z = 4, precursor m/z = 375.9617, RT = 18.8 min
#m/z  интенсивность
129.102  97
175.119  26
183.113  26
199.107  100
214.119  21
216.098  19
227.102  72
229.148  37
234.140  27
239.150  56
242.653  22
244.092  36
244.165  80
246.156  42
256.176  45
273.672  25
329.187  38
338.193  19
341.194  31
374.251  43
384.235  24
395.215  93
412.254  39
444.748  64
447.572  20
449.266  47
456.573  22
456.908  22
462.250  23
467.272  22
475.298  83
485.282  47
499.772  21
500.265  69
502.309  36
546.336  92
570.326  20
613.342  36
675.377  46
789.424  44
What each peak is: 175.119 y1 +R, 246.156 y2 +A, 374.251 y3 +K, 475.298 y4 +T, 546.336 y5 +A, 273.672 y5++, 675.377 y6 +E, 338.193 y6++, 789.424 y7 +N, 395.215 y7++, 444.748 y8++ +V, 256.176 b2 +VR, 384.235 b3 +Q, 485.282 b4 +T, 613.342 b5 +Q, 229.148 y4-H2O++, 329.187 y6-H2O++, 499.772 y9-H2O++, 500.265 y9-NH3++, 239.150 b2-NH3, 467.272 b4-H2O, 234.140 b4-H2O++, 214.119 internal VN, 216.098 internal NE-CO, 244.092 internal NE
Candidates, best first: {"VRQTQVNEATKAR": "99%"}
Modifications: none
Mass error: +0.6 ppm
Taxon: Homo sapiens
Neutral mass: 1499.818 Da

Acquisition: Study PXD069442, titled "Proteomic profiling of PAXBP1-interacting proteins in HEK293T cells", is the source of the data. The sample analysed here came from Homo sapiens. Coomassie-stained gel slices destained, reduced (DTT), alkylated (iodoacetamide), trypsin-digested overnight; peptides on Acclaim PepMap C18 nano-column, EASY-nLC 1200, Orbitrap Exploris 480 with FAIMS (CV -45 V), DDA, HCD NCE 29%. Sample details: strain: HEK293T; material: cells; extract: in-gel tryptic digest of gel slices. Digestion: trypsin. Fragmented using HCD.